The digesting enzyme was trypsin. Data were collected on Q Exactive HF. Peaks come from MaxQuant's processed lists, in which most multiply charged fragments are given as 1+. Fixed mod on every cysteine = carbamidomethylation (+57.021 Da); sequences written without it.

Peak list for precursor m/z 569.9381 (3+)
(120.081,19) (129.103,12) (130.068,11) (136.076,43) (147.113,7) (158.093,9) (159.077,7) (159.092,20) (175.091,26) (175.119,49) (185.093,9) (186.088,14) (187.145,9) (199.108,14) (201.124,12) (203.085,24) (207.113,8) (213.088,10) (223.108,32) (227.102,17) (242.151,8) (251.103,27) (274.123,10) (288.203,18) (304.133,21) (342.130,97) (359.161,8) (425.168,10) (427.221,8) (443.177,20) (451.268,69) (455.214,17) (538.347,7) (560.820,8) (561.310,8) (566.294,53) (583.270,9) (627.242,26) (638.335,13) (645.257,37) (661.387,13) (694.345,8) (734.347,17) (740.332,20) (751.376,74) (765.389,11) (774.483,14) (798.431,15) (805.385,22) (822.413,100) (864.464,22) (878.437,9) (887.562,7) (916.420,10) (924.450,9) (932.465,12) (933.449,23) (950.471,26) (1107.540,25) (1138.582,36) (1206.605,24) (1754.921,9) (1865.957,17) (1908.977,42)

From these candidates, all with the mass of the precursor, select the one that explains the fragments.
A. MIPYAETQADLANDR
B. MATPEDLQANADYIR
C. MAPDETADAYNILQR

It's B: MATPEDLQANADYIR.

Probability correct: 99%
Ions assigned:
136.076 imm Y
158.093 y1-17
175.091 a2
175.119 y1
186.088 internal-AN
199.108 internal-TP
203.085 b2
227.102 internal-PE
242.151 internal-LQ
288.203 y2
304.133 b3
342.130 internal-PED
443.177 internal-TPED
451.268 y3
455.214 internal-PEDL
566.294 y4
583.270 internal-PEDLQ
627.242 b6-18
645.257 b6
734.347 y6-17
740.332 b7-18
751.376 y6
805.385 y7-17
822.413 y7
932.465 y8-18
933.449 y8-17
950.471 y8